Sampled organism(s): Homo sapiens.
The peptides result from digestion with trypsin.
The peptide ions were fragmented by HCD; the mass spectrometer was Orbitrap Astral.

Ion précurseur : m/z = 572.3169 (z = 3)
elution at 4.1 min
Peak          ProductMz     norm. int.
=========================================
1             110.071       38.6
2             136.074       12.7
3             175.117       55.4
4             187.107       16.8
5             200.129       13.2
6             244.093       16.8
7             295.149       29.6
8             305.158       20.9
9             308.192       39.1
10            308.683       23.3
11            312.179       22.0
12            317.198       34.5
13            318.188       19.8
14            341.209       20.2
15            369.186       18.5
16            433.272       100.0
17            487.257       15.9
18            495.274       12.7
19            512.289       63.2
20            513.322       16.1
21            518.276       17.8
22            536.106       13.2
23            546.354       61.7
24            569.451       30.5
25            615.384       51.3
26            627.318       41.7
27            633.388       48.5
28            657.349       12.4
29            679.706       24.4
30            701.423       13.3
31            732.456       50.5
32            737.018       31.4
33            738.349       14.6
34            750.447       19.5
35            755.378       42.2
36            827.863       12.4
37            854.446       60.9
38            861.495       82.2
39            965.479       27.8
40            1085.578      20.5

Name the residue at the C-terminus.
Residue: arginine (R).

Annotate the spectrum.
175.117 [y_1], 312.179 [y_2], 512.289 [y_4], 627.318 [y_5], 755.378 [y_6], 854.446 [y_7], 433.272 [b_1], 546.354 [b_2], 633.388 [b_3], 732.456 [b_4], 861.495 [b_5], 295.149 [y_2-NH3], 305.158 [y_5-H2O(2+)], 738.349 [y_6-NH3], 369.186 [y_6-H2O(2+)], 965.479 [y_8-H2O], 187.107 [internal SV], 244.093 [internal QD], 110.071 [Imm-H]

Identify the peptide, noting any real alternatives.
#1 [+304.2071]-QLSVEVQDSIHR | confident, 99%

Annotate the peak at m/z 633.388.
m/z 633.388 is identified as b_3, representing the first 3 residues (QLS), charge 1+.

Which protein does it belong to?
Ras and Rab interactor 3 (RIN3, Q8TB24), residues 848 to 859.